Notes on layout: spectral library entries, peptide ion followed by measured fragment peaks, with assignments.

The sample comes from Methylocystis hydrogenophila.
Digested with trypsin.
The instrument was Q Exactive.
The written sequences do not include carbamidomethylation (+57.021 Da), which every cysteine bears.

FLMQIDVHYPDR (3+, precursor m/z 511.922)
    110.072=9 (immonium H)
    120.081=100 (immonium F)
    129.103=2
    136.076=2 (immonium Y)
    147.113=1
    149.074=12
    157.133=2
    166.062=1
    169.134=5
    171.149=5
    175.119=19 (y1)
    185.129=1
    197.129=3
    199.144=1
    204.134=2
    214.155=4 (internal-QI-CO)
    217.137=5 (internal-LM-CO)
    229.118=1 (internal-ID)
    232.112=1 (internal-MQ-CO)
    233.165=55 (a2)
    237.134=3 (internal-VH)
    242.149=2 (internal-QI)
    243.080=5
    245.132=2 (internal-LM)
    260.106=27 (internal-MQ)
    261.160=16 (b2)
    301.130=2 (internal-HY)
    339.166=2
    340.151=2
    344.164=9 (y5^2+)
    352.162=3 (internal-DVH)
    357.177=3 (internal-QID)
    370.172=2 (y3-NH3)
    373.191=4 (internal-LMQ)
    387.199=26 (y3)
    393.698=6 (y6^2+)
    451.212=6 (y7^2+)
    465.246=2 (internal-IDVH)
    471.191=1
    488.218=5 (internal-MQID)
    507.754=11 (y8^2+)
    550.263=27 (y4)
    562.779=10 (y9-H2O^2+)
    563.272=18 (y9-NH3^2+)
    571.782=7 (y9^2+)
    576.269=2
    587.285=2
    619.783=4
    628.305=3 (y10-H2O^2+)
    636.332=2
    637.304=18 (y10^2+)
    667.892=1
    687.320=23 (y5)
    693.848=3 (y11^2+)
    694.339=1
    696.349=2
    724.343=3
    739.335=2
    786.390=14 (y6)
    887.409=2
    901.416=24 (y7)
    1014.500=19 (y8)
    1125.532=2 (y9-NH3)
    1142.561=4 (y9)
Estimated confidence: 99%